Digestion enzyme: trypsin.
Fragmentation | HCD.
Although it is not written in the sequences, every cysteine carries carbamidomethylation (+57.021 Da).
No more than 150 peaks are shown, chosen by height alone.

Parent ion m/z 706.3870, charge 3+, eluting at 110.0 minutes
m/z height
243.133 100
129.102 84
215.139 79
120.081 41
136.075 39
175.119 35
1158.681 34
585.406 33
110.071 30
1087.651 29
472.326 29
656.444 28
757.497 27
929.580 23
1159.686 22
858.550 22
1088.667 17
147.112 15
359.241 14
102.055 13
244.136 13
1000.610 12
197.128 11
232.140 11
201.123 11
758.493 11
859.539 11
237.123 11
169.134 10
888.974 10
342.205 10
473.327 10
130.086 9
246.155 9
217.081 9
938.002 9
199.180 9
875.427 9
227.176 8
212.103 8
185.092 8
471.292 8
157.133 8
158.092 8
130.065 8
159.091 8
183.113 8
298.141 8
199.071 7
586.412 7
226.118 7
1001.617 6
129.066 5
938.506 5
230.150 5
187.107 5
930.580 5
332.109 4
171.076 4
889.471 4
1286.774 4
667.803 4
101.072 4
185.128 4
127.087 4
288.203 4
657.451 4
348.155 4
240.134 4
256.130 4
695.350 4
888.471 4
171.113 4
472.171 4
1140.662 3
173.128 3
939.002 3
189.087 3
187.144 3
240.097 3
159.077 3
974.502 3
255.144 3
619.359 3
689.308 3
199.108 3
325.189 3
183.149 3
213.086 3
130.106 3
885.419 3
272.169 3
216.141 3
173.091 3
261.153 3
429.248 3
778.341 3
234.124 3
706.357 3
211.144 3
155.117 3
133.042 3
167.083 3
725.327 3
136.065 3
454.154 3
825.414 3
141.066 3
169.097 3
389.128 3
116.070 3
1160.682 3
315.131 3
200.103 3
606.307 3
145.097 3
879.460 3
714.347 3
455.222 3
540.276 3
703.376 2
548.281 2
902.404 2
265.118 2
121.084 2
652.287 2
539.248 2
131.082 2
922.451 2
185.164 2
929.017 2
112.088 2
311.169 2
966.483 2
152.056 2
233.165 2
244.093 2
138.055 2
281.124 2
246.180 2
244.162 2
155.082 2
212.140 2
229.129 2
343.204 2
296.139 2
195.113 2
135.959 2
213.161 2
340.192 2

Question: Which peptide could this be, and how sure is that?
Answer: IEVSEDGTKASAATTAILIAR (high)

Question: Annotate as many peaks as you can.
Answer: 102.055 = immonium E; 112.088 = immonium R-17; 131.082 = internal GT-28; 141.066 = internal GT-18; 145.097 = internal AT-28; 155.082 = internal AT-18; 157.133 = internal AI-28; 158.092 = y1-17; 159.077 = internal GT; 169.097 = internal VS-18; 173.091 = internal AT; 175.119 = y1; 185.128 = internal AI; 187.107 = internal VS; 189.087 = internal SE-28; 199.071 = internal SE-18; 199.180 = internal IL-28; 212.140 = internal TK-18; 215.139 = a2; 216.141 = a2 13C; 217.081 = internal SE; 227.176 = internal IL; 229.129 = y2-17; 230.150 = internal TK; 243.133 = b2; 244.136 = b2 13C; 246.155 = y2; 332.109 = internal SED; 342.205 = b3; 359.241 = y3; 389.128 = internal SEDG; 472.326 = y4; 473.327 = y4 13C; 540.276 = b5-18; 585.406 = y5; 586.412 = y5 13C; 656.444 = y6; 657.451 = y6 13C; 757.497 = y7; 758.493 = y7 13C; 858.550 = y8; 879.460 = y18-18^2; 888.471 = y18^2; 929.017 = y19-18^2; 929.580 = y9; 930.580 = y9 13C; 938.002 = y19^2; 938.506 = y19^2 13C; 939.002 = y19^2 13C2; 1000.610 = y10; 1001.617 = y10 13C; 1087.651 = y11; 1140.662 = y12-18; 1158.681 = y12; 1159.686 = y12 13C; 1160.682 = y12 13C2; 1286.774 = y13

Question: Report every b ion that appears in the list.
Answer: b2 and b3.